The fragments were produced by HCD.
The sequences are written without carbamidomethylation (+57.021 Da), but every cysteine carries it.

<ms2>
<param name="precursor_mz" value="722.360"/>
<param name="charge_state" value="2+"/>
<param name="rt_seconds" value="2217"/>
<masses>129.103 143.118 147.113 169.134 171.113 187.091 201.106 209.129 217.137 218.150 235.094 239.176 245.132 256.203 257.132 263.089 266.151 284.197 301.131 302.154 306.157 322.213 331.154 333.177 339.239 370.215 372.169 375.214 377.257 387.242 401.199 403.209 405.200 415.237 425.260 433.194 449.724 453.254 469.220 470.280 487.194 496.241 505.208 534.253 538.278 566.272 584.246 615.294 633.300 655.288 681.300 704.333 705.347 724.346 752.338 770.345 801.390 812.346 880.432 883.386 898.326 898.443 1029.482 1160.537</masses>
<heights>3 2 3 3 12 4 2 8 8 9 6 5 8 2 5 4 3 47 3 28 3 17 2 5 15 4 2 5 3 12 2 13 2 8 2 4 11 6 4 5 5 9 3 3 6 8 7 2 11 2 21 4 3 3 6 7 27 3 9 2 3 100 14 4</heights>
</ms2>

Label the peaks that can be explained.
| m/z | ion |
|---|---|
| 898.443 | y8 |
| 284.197 | b3 |
| 302.154 | int(GLM) |
| 801.390 | y7 |
| 681.300 | int(PPAHYD) |
| 1029.482 | y9 |
| 403.209 | int(PPAH) |
| 171.113 | b2 |
| 387.242 | a4 |
| 633.300 | y5 |
| 449.724 | y8^2 |
| 880.432 | y8-H2O |
| 218.150 | y2 |
| 496.241 | y4 |
| 566.272 | int(PPAHY) |
| 415.237 | b4 |
| 245.132 | int(LM) |
| 217.137 | int(LM-CO) |
| 584.246 | int(PAHYD) |
| 235.094 | int(MM-CO) |
| 487.194 | int(AHYD) |
| 333.177 | y3 |
| 704.333 | y6 |
| 469.220 | int(PAHY) |
| 433.194 | int(GLMM) |
| 263.089 | int(MM) |
| 306.157 | int(PAH) |
| 129.103 | y1-H2O |
| 147.113 | y1 |
| 266.151 | int(PPA) |
| 301.131 | int(HY) |
| 256.203 | a3 |
| 615.294 | y5-H2O |
| 401.199 | y7^2 |
| 655.288 | int(PAHYDA) |
| 372.169 | int(AHY) |
| 143.118 | a2 |

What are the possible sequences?
LGLMMPPAHYDAK, 99%

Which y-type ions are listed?
y1, y2, y3, y4, y5, y6, y7, y8 and y9.